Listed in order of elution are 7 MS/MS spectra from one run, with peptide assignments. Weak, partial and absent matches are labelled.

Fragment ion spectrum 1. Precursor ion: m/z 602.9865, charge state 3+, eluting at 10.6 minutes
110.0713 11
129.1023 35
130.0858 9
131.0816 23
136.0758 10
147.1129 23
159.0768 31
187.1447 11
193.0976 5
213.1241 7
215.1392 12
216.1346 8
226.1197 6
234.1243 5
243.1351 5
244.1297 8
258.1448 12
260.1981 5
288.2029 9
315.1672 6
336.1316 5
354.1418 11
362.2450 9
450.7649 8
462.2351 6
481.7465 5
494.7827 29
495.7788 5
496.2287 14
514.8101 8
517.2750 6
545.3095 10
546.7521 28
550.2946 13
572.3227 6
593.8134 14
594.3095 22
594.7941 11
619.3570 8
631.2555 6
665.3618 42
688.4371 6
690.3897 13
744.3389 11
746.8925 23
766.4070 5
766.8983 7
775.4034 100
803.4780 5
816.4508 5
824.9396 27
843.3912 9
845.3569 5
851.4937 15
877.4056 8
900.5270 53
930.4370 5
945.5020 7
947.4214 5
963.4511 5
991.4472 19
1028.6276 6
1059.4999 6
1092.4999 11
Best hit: SAVGYGEDKPIATNKTR
Chance of being right: 99%
Other possibilities: none
PTMs: none
Elemental formula: C77H127N23O27
Bonds covered: 10 of 16
Annotation:
110.0713 11 ?
129.1023 35 ?
130.0858 9 ?
131.0816 23 a2
136.0758 10 immonium Y
147.1129 23 ?
159.0768 31 b2
187.1447 11 ?
193.0976 5 ?
213.1241 7 ?
215.1392 12 ?
216.1346 8 int. DK-CO
226.1197 6 ?
234.1243 5 ?
243.1351 5 ?
244.1297 8 int. DK
258.1448 12 b3
260.1981 5 ?
288.2029 9 ?
315.1672 6 b4
336.1316 5 ?
354.1418 11 ?
362.2450 9 ?
450.7649 8 y8++
462.2351 6 ?
481.7465 5 ?
494.7827 29 ?
495.7788 5 ?
496.2287 14 ?
514.8101 8 y9++
517.2750 6 y14+++
545.3095 10 ?
546.7521 28 ?
550.2946 13 y15+++
572.3227 6 y10++
593.8134 14 ?
594.3095 22 ?
594.7941 11 b12++
619.3570 8 y5
631.2555 6 ?
665.3618 42 y12++
688.4371 6 ?
690.3897 13 y6
744.3389 11 ?
746.8925 23 y13++
766.4070 5 y14-H2O++
766.8983 7 y14-NH3++
775.4034 100 y14++
803.4780 5 y7
816.4508 5 ?
824.9396 27 y15++
843.3912 9 ?
845.3569 5 ?
851.4937 15 ?
877.4056 8 ?
900.5270 53 y8
930.4370 5 ?
945.5020 7 ?
947.4214 5 ?
963.4511 5 ?
991.4472 19 ?
1028.6276 6 y9
1059.4999 6 ?
1092.4999 11 ?

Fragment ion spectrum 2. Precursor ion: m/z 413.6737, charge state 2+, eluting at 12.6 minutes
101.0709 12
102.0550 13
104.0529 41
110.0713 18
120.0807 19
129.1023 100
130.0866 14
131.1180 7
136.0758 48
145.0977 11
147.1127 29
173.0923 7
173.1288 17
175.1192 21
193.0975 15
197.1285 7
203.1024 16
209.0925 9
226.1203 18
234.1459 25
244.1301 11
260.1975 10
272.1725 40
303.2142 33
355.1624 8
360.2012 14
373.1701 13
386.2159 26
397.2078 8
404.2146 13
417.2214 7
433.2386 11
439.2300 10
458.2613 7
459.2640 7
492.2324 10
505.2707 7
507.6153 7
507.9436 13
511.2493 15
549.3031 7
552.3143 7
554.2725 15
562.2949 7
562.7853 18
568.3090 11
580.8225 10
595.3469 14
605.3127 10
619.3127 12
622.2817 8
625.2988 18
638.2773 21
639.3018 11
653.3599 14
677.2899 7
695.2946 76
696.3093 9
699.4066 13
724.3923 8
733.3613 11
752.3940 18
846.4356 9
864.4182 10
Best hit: MGSNMMR
Chance of being right: 60%
Other possibilities: none
Annotation:
101.0709 12 ?
102.0550 13 ?
104.0529 41 immonium M
110.0713 18 ?
120.0807 19 ?
129.1023 100 ?
130.0866 14 ?
131.1180 7 ?
136.0758 48 ?
145.0977 11 ?
147.1127 29 ?
173.0923 7 ?
173.1288 17 ?
175.1192 21 y1
193.0975 15 ?
197.1285 7 ?
203.1024 16 ?
209.0925 9 ?
226.1203 18 ?
234.1459 25 ?
244.1301 11 ?
260.1975 10 ?
272.1725 40 ?
303.2142 33 ?
355.1624 8 ?
360.2012 14 ?
373.1701 13 ?
386.2159 26 ?
397.2078 8 ?
404.2146 13 ?
417.2214 7 ?
433.2386 11 ?
439.2300 10 ?
458.2613 7 ?
459.2640 7 ?
492.2324 10 ?
505.2707 7 ?
507.6153 7 ?
507.9436 13 ?
511.2493 15 ?
549.3031 7 ?
552.3143 7 ?
554.2725 15 ?
562.2949 7 ?
562.7853 18 ?
568.3090 11 ?
580.8225 10 ?
595.3469 14 ?
605.3127 10 ?
619.3127 12 ?
622.2817 8 ?
625.2988 18 ?
638.2773 21 y5
639.3018 11 ?
653.3599 14 ?
677.2899 7 y6-H2O
695.2946 76 y6
696.3093 9 ?
699.4066 13 ?
724.3923 8 ?
733.3613 11 ?
752.3940 18 ?
846.4356 9 ?
864.4182 10 ?

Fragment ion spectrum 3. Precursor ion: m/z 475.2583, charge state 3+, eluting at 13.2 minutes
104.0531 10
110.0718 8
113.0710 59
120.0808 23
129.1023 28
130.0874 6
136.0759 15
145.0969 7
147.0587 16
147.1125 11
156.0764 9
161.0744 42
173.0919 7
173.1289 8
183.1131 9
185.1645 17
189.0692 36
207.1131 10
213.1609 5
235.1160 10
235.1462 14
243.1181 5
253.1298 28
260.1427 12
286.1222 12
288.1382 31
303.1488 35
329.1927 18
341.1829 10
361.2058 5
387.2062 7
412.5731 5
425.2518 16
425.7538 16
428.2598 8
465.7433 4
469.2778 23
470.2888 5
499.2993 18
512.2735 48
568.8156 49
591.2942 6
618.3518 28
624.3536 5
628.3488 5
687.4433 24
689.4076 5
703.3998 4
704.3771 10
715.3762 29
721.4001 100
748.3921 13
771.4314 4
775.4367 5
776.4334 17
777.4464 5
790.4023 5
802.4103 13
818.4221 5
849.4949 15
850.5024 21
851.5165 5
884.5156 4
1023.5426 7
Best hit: GMVIC[+71.0371]KPGSVKPH
Chance of being right: 90%
Other possibilities: none
Annotation:
104.0531 10 immonium M
110.0718 8 immonium H
113.0710 59 ?
120.0808 23 ?
129.1023 28 ?
130.0874 6 ?
136.0759 15 ?
145.0969 7 ?
147.0587 16 ?
147.1125 11 ?
156.0764 9 y1
161.0744 42 a2
173.0919 7 ?
173.1289 8 ?
183.1131 9 ?
185.1645 17 int. VI-CO
189.0692 36 b2
207.1131 10 ?
213.1609 5 int. VI
235.1160 10 ?
235.1462 14 ?
243.1181 5 ?
253.1298 28 y2
260.1427 12 a3
286.1222 12 ?
288.1382 31 b3
303.1488 35 int. C[+71.0371]K
329.1927 18 ?
341.1829 10 int. PGSV
361.2058 5 y7++
387.2062 7 int. VIC[+71.0371]
412.5731 5 y11+++
425.2518 16 y8++
425.7538 16 y8++ isotope
428.2598 8 ?
465.7433 4 ?
469.2778 23 int. PGSVK
470.2888 5 ?
499.2993 18 ?
512.2735 48 y9++
568.8156 49 y10++
591.2942 6 ?
618.3518 28 y11++
624.3536 5 y6
628.3488 5 ?
687.4433 24 ?
689.4076 5 ?
703.3998 4 ?
704.3771 10 y7-NH3
715.3762 29 ?
721.4001 100 y7
748.3921 13 ?
771.4314 4 ?
775.4367 5 ?
776.4334 17 ?
777.4464 5 ?
790.4023 5 ?
802.4103 13 ?
818.4221 5 ?
849.4949 15 y8
850.5024 21 ?
851.5165 5 ?
884.5156 4 ?
1023.5426 7 y9

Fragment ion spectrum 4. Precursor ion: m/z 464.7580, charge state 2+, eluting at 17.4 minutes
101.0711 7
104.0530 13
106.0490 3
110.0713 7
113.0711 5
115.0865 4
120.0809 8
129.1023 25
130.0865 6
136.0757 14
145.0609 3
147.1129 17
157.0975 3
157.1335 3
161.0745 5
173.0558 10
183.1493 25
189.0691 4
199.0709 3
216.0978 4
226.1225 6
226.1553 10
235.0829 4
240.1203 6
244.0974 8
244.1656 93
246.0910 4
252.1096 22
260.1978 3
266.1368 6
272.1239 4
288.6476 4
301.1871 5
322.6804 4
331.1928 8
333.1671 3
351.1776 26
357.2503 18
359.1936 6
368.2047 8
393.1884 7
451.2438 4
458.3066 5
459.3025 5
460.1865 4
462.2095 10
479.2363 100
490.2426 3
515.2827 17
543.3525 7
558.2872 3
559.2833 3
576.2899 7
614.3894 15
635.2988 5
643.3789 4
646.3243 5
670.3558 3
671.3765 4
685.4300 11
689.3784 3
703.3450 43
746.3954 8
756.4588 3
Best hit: N[+0.9840]GAAASVPLK
Chance of being right: 98%
Other possibilities: none
PTMs: deamidation on N1
Elemental formula: C40H69N11O14
Bonds covered: 7 of 9
Annotation:
101.0711 7 ?
104.0530 13 ?
106.0490 3 ?
110.0713 7 ?
113.0711 5 ?
115.0865 4 ?
120.0809 8 ?
129.1023 25 y1-H2O
130.0865 6 y1-NH3
136.0757 14 ?
145.0609 3 a2
147.1129 17 y1
157.0975 3 ?
157.1335 3 ?
161.0745 5 ?
173.0558 10 b2
183.1493 25 ?
189.0691 4 ?
199.0709 3 ?
216.0978 4 a3
226.1225 6 ?
226.1553 10 ?
235.0829 4 ?
240.1203 6 ?
244.0974 8 b3
244.1656 93 ?
246.0910 4 ?
252.1096 22 ?
260.1978 3 y2
266.1368 6 ?
272.1239 4 ?
288.6476 4 ?
301.1871 5 ?
322.6804 4 ?
331.1928 8 ?
333.1671 3 ?
351.1776 26 ?
357.2503 18 y3
359.1936 6 ?
368.2047 8 ?
393.1884 7 ?
451.2438 4 ?
458.3066 5 ?
459.3025 5 ?
460.1865 4 ?
462.2095 10 ?
479.2363 100 ?
490.2426 3 ?
515.2827 17 ?
543.3525 7 y5
558.2872 3 ?
559.2833 3 ?
576.2899 7 ?
614.3894 15 y6
635.2988 5 ?
643.3789 4 ?
646.3243 5 ?
670.3558 3 ?
671.3765 4 ?
685.4300 11 y7
689.3784 3 ?
703.3450 43 ?
746.3954 8 ?
756.4588 3 y8

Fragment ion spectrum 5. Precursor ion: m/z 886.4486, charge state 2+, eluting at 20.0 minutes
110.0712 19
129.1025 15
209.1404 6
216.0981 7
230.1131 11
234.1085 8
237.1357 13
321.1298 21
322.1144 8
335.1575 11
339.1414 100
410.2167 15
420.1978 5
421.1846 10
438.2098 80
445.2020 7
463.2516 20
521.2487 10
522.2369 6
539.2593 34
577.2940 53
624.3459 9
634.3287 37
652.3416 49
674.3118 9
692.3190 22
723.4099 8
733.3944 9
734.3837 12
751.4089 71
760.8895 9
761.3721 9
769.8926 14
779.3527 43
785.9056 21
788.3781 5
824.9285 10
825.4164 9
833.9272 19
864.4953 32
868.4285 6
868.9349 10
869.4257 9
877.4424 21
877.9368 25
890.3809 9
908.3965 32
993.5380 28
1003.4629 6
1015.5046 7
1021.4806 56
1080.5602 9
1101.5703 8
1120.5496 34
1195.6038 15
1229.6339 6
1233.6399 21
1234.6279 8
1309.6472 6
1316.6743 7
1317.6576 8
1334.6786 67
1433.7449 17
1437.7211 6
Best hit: SNHVTLVLESN[+0.9840]NKTQS
Chance of being right: 98%
Other possibilities: none
PTMs: deamidation on N11
Elemental formula: C73H122N22O29
Bonds covered: 14 of 15
Annotation:
110.0712 19 immonium H
129.1025 15 ?
209.1404 6 int. HV-CO
216.0981 7 y2-H2O
230.1131 11 int. TQ
234.1085 8 y2
237.1357 13 int. HV
321.1298 21 b3-H2O
322.1144 8 b3-NH3
335.1575 11 y3
339.1414 100 b3
410.2167 15 a4
420.1978 5 b4-H2O
421.1846 10 b4-NH3
438.2098 80 b4
445.2020 7 int. SN[+0.9840]NK
463.2516 20 y4
521.2487 10 b5-H2O
522.2369 6 b5-NH3
539.2593 34 b5
577.2940 53 y5
624.3459 9 a6
634.3287 37 b6-H2O
652.3416 49 b6
674.3118 9 y6-H2O
692.3190 22 y6
723.4099 8 ?
733.3944 9 b7-H2O
734.3837 12 b7-NH3
751.4089 71 b7
760.8895 9 b14-H2O++
761.3721 9 ?
769.8926 14 b14++
779.3527 43 y7
785.9056 21 y14++
788.3781 5 ?
824.9285 10 ?
825.4164 9 b15-NH3++
833.9272 19 b15++
864.4953 32 b8
868.4285 6 ?
868.9349 10 ?
869.4257 9 ?
877.4424 21 prec-H2O++
877.9368 25 prec-NH3++
890.3809 9 y8-H2O
908.3965 32 y8
993.5380 28 b9
1003.4629 6 y9-H2O
1015.5046 7 ?
1021.4806 56 y9
1080.5602 9 b10
1101.5703 8 ?
1120.5496 34 y10
1195.6038 15 b11
1229.6339 6 ?
1233.6399 21 y11
1234.6279 8 ?
1309.6472 6 b12
1316.6743 7 y12-H2O
1317.6576 8 y12-NH3
1334.6786 67 y12
1433.7449 17 y13
1437.7211 6 b13

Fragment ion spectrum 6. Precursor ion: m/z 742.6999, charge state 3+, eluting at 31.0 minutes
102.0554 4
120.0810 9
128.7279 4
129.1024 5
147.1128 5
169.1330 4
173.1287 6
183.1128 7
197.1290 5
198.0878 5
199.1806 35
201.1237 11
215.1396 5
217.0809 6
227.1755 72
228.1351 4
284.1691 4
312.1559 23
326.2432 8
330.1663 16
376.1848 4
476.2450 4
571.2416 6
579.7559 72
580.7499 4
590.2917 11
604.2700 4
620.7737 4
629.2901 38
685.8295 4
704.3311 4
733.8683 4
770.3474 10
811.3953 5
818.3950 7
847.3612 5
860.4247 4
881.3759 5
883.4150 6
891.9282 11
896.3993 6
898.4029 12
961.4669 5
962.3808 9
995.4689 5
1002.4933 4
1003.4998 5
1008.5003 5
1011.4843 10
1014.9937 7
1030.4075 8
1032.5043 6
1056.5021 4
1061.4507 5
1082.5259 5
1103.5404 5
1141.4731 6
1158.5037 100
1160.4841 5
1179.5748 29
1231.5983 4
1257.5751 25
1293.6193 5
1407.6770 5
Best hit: ISEIFDINNPALQNNEEHK isolated at M+1
Chance of being right: 99%
Other possibilities: none
PTMs: none
Elemental formula: C96H149N27O34
Bonds covered: 14 of 18
Annotation:
102.0554 4 immonium E
120.0810 9 immonium F
128.7279 4 ?
129.1024 5 y1-H2O
147.1128 5 y1
169.1330 4 ?
173.1287 6 a2
183.1128 7 b2-H2O
197.1290 5 ?
198.0878 5 ?
199.1806 35 ?
201.1237 11 b2
215.1396 5 ?
217.0809 6 ?
227.1755 72 ?
228.1351 4 ?
284.1691 4 y2
312.1559 23 b3-H2O
326.2432 8 ?
330.1663 16 b3
376.1848 4 int. IFD
476.2450 4 ?
571.2416 6 ?
579.7559 72 ?
580.7499 4 ?
590.2917 11 y10++
604.2700 4 ?
620.7737 4 ?
629.2901 38 ?
685.8295 4 ?
704.3311 4 y12++
733.8683 4 ?
770.3474 10 y6
811.3953 5 ?
818.3950 7 y14++
847.3612 5 ?
860.4247 4 ?
881.3759 5 y7-NH3
883.4150 6 y15-NH3++
891.9282 11 y15++
896.3993 6 ?
898.4029 12 y7
961.4669 5 ?
962.3808 9 ?
995.4689 5 ?
1002.4933 4 ?
1003.4998 5 ?
1008.5003 5 ?
1011.4843 10 y8
1014.9937 7 ?
1030.4075 8 ?
1032.5043 6 ?
1056.5021 4 y18++
1061.4507 5 ?
1082.5259 5 y9
1103.5404 5 ?
1141.4731 6 ?
1158.5037 100 ?
1160.4841 5 ?
1179.5748 29 y10
1231.5983 4 ?
1257.5751 25 ?
1293.6193 5 y11
1407.6770 5 y12

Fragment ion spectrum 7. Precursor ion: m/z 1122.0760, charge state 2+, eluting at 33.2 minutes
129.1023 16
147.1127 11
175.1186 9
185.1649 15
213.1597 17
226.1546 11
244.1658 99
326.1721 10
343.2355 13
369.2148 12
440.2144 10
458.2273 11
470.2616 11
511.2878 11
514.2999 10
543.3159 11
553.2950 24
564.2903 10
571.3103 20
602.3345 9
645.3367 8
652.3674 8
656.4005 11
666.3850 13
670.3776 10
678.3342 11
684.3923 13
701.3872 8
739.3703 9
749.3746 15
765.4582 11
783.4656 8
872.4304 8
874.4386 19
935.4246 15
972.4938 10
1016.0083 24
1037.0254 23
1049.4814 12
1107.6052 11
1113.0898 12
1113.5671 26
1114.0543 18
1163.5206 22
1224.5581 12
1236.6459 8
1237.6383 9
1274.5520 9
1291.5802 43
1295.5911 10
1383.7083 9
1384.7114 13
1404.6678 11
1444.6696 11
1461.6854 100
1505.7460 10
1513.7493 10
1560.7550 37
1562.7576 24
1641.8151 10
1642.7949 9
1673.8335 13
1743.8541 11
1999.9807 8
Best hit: IVSSLTEEFEYKN[+0.9840]VMQVPK isolated at M+1
Chance of being right: 80%
Other possibilities: none
Annotation:
129.1023 16 y1-H2O
147.1127 11 y1
175.1186 9 ?
185.1649 15 a2
213.1597 17 b2
226.1546 11 y2-H2O
244.1658 99 y2
326.1721 10 ?
343.2355 13 y3
369.2148 12 b4-H2O
440.2144 10 ?
458.2273 11 ?
470.2616 11 ?
511.2878 11 ?
514.2999 10 ?
543.3159 11 ?
553.2950 24 ?
564.2903 10 ?
571.3103 20 ?
602.3345 9 y5
645.3367 8 ?
652.3674 8 ?
656.4005 11 ?
666.3850 13 ?
670.3776 10 ?
678.3342 11 ?
684.3923 13 ?
701.3872 8 ?
739.3703 9 ?
749.3746 15 ?
765.4582 11 ?
783.4656 8 ?
872.4304 8 ?
874.4386 19 ?
935.4246 15 ?
972.4938 10 ?
1016.0083 24 ?
1037.0254 23 ?
1049.4814 12 ?
1107.6052 11 y9
1113.0898 12 ?
1113.5671 26 ?
1114.0543 18 ?
1163.5206 22 ?
1224.5581 12 ?
1236.6459 8 y10
1237.6383 9 ?
1274.5520 9 ?
1291.5802 43 ?
1295.5911 10 ?
1383.7083 9 y11
1384.7114 13 y11 isotope
1404.6678 11 ?
1444.6696 11 ?
1461.6854 100 ?
1505.7460 10 ?
1513.7493 10 ?
1560.7550 37 ?
1562.7576 24 ?
1641.8151 10 y13
1642.7949 9 ?
1673.8335 13 ?
1743.8541 11 ?
1999.9807 8 ?

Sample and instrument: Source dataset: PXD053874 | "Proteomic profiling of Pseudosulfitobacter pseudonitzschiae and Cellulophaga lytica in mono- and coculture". Species in the dataset: Cellulophaga lytica and Pseudosulfitobacter pseudonitzschiae. The study examines how coculture on agar affects the proteomes of the marine bacteria Pseudosulfitobacter pseudonitzschiae SW and Cellulophaga lytica PlyA2, which interact through microbial hitchhiking. Monocultures of each strain and cocultures were grown on rich marine agar, with four biological replicate plates per condition, and analysed by label-free shotgun proteomics. Sample conditions: material: cells from agar colonies; medium: RMAR agar (1.2% agar). Protease for the digest: trypsin. How were the spectra acquired? On Orbitrap Exploris 480, using HCD.